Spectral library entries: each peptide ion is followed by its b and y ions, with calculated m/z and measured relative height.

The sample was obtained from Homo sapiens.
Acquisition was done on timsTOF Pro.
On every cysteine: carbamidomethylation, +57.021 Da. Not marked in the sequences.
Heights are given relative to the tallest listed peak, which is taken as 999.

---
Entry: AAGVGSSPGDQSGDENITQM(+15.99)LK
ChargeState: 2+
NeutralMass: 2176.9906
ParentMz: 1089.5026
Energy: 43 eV
peaks:
  - [407.232, 697, "y3"]
  - [530.257, 999, "b7"]
  - [535.291, 569, "y4"]
  - [627.310, 651, "b8"]
  - [636.339, 674, "y5"]
  - [749.423, 337, "y6"]
  - [799.358, 325, "b10"]
  - [863.466, 593, "y7"]
  - [927.417, 929, "b11"]
  - [1251.589, 232, "y11"]
  - [1379.647, 244, "y12"]
  - [1648.748, 383, "y15"]

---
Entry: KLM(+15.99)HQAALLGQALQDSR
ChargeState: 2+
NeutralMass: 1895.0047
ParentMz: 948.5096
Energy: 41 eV
peaks:
  - [262.151, 485, "y2"]
  - [377.178, 702, "y3"]
  - [389.222, 564, "b3"]
  - [505.237, 623, "y4"]
  - [526.281, 376, "b4"]
  - [618.321, 504, "y5"]
  - [654.339, 791, "b5"]
  - [689.358, 534, "y6"]
  - [725.376, 208, "b6"]
  - [796.413, 445, "b7"]
  - [817.416, 208, "y7"]
  - [874.438, 455, "y8"]
  - [909.497, 247, "b8"]
  - [987.522, 999, "y9"]
  - [1022.582, 455, "b9"]
  - [1079.603, 376, "b10"]
  - [1100.606, 257, "y10"]
  - [1171.643, 267, "y11"]
  - [1242.680, 336, "y12"]
  - [1370.739, 495, "y13"]

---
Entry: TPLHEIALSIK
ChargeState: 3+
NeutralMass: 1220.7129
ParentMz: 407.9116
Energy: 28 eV
peaks:
  - [225.129, 388, "b4^2+"]
  - [260.197, 364, "y2"]
  - [289.650, 383, "b5^2+"]
  - [312.192, 145, "b3"]
  - [347.229, 388, "y3"]
  - [449.251, 261, "b4"]
  - [455.771, 999, "y8^2+"]
  - [460.313, 686, "y4"]
  - [512.313, 392, "y9^2+"]
  - [531.350, 607, "y5"]
  - [560.840, 415, "y10^2+"]
  - [578.293, 290, "b5"]
  - [644.434, 378, "y6"]
  - [691.377, 47, "b6"]
  - [762.414, 126, "b7"]
  - [773.477, 112, "y7"]
  - [910.536, 303, "y8"]

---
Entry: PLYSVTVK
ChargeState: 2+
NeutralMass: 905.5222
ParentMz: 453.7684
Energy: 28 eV
peaks:
  - [211.144, 278, "b2"]
  - [246.181, 262, "y2"]
  - [347.229, 378, "y3"]
  - [374.207, 189, "b3"]
  - [446.297, 178, "y4"]
  - [461.239, 351, "b4"]
  - [533.329, 278, "y5"]
  - [560.308, 159, "b5"]
  - [661.356, 86, "b6"]
  - [696.393, 999, "y6"]
  - [809.477, 89, "y7"]

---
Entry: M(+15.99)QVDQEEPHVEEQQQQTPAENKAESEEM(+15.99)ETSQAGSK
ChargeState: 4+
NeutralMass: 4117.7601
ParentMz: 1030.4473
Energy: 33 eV
peaks:
  - [276.101, 404, "b2"]
  - [375.170, 333, "b3"]
  - [678.342, 149, "y7"]
  - [734.306, 397, "b12^2+"]
  - [876.340, 283, "b7"]
  - [990.424, 340, "b16^2+"]
  - [1019.947, 361, "y19^2+"]
  - [1040.948, 999, "b17^2+"]
  - [1070.471, 269, "y20^2+"]
  - [1134.500, 262, "y21^2+"]
  - [1454.139, 354, "b25^2+"]

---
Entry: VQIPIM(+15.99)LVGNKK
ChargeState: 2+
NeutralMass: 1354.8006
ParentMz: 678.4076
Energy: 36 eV
peaks:
  - [228.134, 719, "b2"]
  - [275.208, 410, "y2"]
  - [341.218, 789, "b3"]
  - [389.251, 629, "y3"]
  - [438.271, 909, "b4"]
  - [446.272, 749, "y4"]
  - [545.341, 350, "y5"]
  - [658.425, 430, "y6"]
  - [805.460, 529, "y7"]
  - [811.475, 480, "b7"]
  - [918.544, 350, "y8"]
  - [1015.597, 999, "y9"]
  - [1128.681, 669, "y10"]